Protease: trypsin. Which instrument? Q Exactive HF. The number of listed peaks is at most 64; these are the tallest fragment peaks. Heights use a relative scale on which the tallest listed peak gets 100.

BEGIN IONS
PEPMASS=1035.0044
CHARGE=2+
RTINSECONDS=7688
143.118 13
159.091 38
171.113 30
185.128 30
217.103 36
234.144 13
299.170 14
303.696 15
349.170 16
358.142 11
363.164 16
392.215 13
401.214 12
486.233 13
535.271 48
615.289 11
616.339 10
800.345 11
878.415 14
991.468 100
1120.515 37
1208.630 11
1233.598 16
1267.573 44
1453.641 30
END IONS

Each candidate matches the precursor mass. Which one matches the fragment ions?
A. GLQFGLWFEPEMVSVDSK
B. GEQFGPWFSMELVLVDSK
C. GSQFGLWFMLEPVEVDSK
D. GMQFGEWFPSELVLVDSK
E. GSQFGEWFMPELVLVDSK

A, sequence GLQFGLWFEPEMVSVDSK. Match counts for b and y ions: 10 for A, 2 for B, 2 for C, 2 for D and 2 for E.

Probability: 0.99
Labelled peaks:
m/z 991.468: y9+
m/z 535.271: y5+
m/z 1267.573: y11+
m/z 159.091: immonium W
m/z 1120.515: y10+
m/z 171.113: b2+
m/z 1453.641: y12+
m/z 349.170: y3+
m/z 299.170: b3+
m/z 143.118: a2+
m/z 486.233: b5-NH3+
m/z 234.144: y2+
m/z 358.142: int. PEM
m/z 616.339: b6+